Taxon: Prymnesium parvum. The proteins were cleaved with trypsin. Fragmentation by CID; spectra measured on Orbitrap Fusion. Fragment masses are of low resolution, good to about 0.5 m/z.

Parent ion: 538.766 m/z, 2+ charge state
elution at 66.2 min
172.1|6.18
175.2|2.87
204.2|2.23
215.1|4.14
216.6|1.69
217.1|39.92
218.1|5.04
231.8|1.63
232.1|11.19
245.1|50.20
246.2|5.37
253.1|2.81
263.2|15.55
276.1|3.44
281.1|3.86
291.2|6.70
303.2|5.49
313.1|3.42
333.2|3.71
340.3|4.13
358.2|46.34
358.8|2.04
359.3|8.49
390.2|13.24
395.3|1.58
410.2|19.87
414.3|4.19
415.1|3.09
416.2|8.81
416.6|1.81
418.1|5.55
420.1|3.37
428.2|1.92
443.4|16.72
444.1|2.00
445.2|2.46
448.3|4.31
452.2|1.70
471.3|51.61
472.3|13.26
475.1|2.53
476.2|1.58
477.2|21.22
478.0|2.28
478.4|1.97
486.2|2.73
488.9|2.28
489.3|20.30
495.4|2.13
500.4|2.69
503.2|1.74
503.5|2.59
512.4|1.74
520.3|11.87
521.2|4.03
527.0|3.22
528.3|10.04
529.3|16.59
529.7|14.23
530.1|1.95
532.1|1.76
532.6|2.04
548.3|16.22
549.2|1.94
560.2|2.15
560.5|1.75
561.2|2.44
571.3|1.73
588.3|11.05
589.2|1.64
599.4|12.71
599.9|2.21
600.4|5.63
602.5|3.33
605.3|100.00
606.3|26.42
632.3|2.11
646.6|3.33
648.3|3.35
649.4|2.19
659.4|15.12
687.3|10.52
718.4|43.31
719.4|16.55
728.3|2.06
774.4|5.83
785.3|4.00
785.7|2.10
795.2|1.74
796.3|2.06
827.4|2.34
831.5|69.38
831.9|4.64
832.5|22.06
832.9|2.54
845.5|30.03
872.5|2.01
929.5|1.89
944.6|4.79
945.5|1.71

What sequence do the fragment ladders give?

The precursor m/z of 538.766 at charge 2+ translates to a neutral mass of 1075.517 Da.

y fragments, read from the C-terminus, starting with one water and one proton (19.018):
y1 175.2: +156.2 = R
y? 303.2: +128.0 = a mass that would fit K/Q, or A + G
y? 489.3: +186.1 = a mass that would fit W, or A + D, or E + G, or S + V
y? 602.5: +113.2 = L/I
y? 659.4: +56.9 = G
y? 845.5: +186.1 = W
Remainder from the last y ion to MH+: 231.0 = a mass that would fit A + C(+57.02)

Stepping through the b ions from the N-terminus, beginning from a proton (1.007):
b? 418.1: +417.1 = a gap, not read here
b? 588.3: +170.2 = a mass that would fit A + V, or G + L/I
b? 687.3: +99.0 = V
b? 774.4: +87.1 = S
From the last b ion up to MH+ less water: 284.1 = a mass that would fit F + H, or H + M(+15.99), or K/Q + R

So far the sequence reads <gap 231.0>WGLVS<gap 128.0>R, with masses in place of the unread parts. L = Leu or Ile.

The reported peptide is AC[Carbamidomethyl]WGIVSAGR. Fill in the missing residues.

231.0: AC[Carbamidomethyl], 231.068 by calculation
128.0: AG, 128.059 by calculation
The peptide's calculated mass is 1075.523 Da.

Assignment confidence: 99%
Identified fragments:
175.2 y1
303.2 y3
489.3 y5
245.1 y5^2
602.5 y6
659.4 y7
845.5 y8
418.1 b3
588.3 b5
687.3 b6
774.4 b7
204.2 a2
232.1 b2 or y2
390.2 a3 or y4
529.7 p-18^2
589.2 b5 13C